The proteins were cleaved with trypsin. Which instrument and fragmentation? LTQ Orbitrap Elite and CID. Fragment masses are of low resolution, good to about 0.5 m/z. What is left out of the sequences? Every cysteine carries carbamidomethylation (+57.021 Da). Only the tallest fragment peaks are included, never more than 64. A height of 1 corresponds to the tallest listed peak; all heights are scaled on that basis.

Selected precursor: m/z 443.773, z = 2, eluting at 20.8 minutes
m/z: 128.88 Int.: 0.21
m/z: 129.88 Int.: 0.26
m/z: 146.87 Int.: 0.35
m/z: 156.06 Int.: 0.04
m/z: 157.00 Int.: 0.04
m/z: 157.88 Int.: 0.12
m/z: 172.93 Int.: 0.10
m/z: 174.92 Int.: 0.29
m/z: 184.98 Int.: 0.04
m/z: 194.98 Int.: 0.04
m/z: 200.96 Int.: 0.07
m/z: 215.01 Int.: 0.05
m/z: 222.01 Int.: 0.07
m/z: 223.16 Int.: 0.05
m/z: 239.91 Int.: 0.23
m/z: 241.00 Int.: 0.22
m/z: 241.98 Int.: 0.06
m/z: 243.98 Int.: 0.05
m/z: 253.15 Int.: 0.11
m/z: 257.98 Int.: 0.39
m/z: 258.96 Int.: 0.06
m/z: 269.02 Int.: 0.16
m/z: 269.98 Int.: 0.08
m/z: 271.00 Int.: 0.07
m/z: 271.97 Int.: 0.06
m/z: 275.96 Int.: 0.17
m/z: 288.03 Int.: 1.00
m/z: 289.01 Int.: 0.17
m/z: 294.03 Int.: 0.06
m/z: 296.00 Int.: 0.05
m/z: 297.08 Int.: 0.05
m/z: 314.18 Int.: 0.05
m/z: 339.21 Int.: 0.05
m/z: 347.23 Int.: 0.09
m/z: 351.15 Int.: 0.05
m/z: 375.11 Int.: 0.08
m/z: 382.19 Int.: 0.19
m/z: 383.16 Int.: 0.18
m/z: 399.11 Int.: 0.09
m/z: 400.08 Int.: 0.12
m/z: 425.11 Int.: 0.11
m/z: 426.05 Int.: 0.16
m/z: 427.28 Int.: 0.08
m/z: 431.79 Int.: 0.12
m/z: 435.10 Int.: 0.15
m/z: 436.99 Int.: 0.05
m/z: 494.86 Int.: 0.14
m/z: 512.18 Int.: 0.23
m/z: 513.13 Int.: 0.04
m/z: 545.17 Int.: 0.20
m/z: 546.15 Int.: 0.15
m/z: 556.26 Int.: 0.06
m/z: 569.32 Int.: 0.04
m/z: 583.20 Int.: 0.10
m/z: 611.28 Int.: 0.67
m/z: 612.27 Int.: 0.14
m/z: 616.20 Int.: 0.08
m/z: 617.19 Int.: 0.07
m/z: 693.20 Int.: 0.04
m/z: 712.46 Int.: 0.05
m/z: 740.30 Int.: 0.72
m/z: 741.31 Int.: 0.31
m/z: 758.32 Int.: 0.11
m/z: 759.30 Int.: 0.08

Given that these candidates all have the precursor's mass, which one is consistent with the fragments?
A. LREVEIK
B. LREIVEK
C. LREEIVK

Answer: B
Matched b and y ions by option: 6 for A, 9 for B and 5 for C.

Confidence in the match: probable, 95%
Identified fragments: 146.87 y1, 275.96 y2, 375.11 y3, 399.11 b3, 512.18 b4, 611.28 b5, 740.30 b6, 257.98 y2-H2O, 253.15 b2-NH3, 382.19 b3-NH3, 513.13 b4+i, 612.27 b5+i, 741.31 b6+i